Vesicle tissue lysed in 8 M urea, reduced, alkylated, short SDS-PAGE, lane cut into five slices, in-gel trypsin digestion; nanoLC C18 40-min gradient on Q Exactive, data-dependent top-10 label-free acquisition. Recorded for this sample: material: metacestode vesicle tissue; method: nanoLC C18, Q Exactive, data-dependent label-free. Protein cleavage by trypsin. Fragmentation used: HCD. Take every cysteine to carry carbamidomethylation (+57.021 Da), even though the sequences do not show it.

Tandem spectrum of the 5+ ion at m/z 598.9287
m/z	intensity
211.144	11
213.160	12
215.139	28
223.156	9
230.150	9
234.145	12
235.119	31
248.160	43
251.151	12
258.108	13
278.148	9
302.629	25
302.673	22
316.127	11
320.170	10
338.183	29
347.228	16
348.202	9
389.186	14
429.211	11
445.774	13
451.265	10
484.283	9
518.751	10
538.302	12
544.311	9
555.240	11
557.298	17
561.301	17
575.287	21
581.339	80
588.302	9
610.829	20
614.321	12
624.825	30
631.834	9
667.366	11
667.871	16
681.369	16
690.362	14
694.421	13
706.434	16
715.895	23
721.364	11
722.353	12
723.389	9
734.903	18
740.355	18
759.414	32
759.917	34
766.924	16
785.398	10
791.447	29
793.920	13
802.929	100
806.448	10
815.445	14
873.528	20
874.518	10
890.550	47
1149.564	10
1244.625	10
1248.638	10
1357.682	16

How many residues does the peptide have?
27 residues long.

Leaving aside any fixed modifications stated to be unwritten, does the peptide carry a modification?
No modification to report.

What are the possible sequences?
KMEFGKWELVIPPTSGDGKPVIPHLSK - confident, 99%

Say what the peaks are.
234.145 → y(2)
347.228 → y(3)
484.283 → y(4)
581.339 → y(5)
694.421 → y(6)
890.550 → y(8)
445.774 → y(8)++
667.871 → y(13)++
766.924 → y(15)++
815.445 → y(16)++
389.186 → b(3)
721.364 → b(6)
518.751 → b(8)++
1149.564 → b(9)
575.287 → b(9)++
1248.638 → b(10)
624.825 → b(10)++
681.369 → b(11)++
873.528 → y(8)-NH3
806.448 → y(16)-H2O++
320.170 → int. HLS-H2O
338.183 → int. HLS
348.202 → int. IPH
429.211 → int. WEL
555.240 → int. PPTSGD